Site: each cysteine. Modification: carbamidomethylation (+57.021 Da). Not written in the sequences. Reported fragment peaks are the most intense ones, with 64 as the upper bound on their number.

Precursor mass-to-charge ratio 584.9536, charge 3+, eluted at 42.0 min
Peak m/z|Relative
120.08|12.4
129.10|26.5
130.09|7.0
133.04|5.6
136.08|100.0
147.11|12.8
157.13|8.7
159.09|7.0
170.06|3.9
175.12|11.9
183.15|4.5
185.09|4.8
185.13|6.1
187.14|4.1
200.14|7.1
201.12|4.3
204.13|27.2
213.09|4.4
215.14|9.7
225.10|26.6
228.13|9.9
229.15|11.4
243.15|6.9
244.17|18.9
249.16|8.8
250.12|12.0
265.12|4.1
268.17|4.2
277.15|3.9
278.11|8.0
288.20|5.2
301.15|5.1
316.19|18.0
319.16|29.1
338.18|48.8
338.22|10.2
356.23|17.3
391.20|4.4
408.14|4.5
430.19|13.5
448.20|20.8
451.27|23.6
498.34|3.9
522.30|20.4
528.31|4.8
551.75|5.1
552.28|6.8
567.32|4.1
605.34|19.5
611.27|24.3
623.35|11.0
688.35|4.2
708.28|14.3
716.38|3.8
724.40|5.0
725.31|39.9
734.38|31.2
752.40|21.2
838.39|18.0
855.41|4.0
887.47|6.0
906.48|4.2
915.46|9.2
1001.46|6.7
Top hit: SHLIATEYLNYEDGK
Confidence: near certain
Runners-up: -
Formula: C78H117N19O27
Precursor mass error: +1.3 ppm
Share of listed intensity explained: 75%
Taxon: Homo sapiens
Observed mass: 1751.839 Da
Residues whose order the peaks leave open: S1-H2
Ions assigned:
y1+: 147.11
y2+: 204.13
y3+: 319.16
y4+: 448.20
y5+: 611.27
y6+: 725.31
y7+: 838.39
y8+: 1001.46
b2+: 225.10
b3+: 338.18
b4+: 451.27
b5+: 522.30
b6+: 623.35
b7+: 752.40
b8+: 915.46
y1-H2O+: 129.10
y1-NH3+: 130.09
y3-H2O+: 301.15
y4-H2O+: 430.19
y6-NH3+: 708.28
b6-H2O+: 605.34
b7-H2O+: 734.38
a7+: 724.40
a8+: 887.47
internal-IA-CO: 157.13
internal-IA: 185.13
internal-LN-CO: 200.14
internal-LN: 228.13
internal-YL-CO: 249.16
internal-NY-CO: 250.12
internal-YL: 277.15
internal-NY: 278.11
internal-YLN: 391.20
internal-YED: 408.14
Y immonium: 136.08

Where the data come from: The sample derives from Homo sapiens. Recorded for this sample: clinical group: histologically normal; time: adult; material: monocytes; extract: basic reversed-phase peptide fractionation; method: basic reversed-phase fractionation, LTQ Orbitrap Elite; fraction: 08. Fragmentation type: HCD.